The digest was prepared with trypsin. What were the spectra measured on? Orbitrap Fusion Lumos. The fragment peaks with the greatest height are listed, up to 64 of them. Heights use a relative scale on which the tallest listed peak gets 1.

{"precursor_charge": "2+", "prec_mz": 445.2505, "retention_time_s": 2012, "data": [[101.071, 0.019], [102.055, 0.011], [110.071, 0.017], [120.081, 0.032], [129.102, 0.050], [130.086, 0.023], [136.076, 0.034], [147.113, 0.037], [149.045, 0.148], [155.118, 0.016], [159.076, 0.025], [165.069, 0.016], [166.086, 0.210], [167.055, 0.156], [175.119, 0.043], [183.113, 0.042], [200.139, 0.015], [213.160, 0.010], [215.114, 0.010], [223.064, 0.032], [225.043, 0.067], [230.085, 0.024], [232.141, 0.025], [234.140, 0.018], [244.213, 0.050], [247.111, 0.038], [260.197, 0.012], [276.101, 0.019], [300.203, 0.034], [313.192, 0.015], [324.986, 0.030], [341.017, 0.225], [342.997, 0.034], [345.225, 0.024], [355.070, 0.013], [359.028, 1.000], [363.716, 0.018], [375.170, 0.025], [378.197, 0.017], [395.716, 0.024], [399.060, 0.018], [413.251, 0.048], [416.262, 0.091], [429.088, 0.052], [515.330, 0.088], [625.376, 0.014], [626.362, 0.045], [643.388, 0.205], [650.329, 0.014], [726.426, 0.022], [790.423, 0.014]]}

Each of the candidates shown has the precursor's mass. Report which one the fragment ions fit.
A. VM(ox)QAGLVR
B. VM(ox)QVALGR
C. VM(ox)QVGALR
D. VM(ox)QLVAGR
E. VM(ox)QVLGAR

B
Ion matches (b and y): 7 for A, 10 for B, 8 for C, 8 for D and 8 for E.

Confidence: almost certain
Assignments: y1 +R 175.12; y2 +G 232.14; y3 +L 345.23; y4 +A 416.26; y5 +V 515.33; y6 +Q 643.39; y7 +M(ox) 790.42; y7²⁺ 395.72; b2 +VM(ox) 247.11; b3 +Q 375.17; y2-NH3 215.11; y6-NH3 626.36; y7-CH4SO 726.43; y7-CH4SO²⁺ 363.72; b2-CH4SO 183.11; precursor-CH4SO²⁺ 413.25; immonium Q 101.07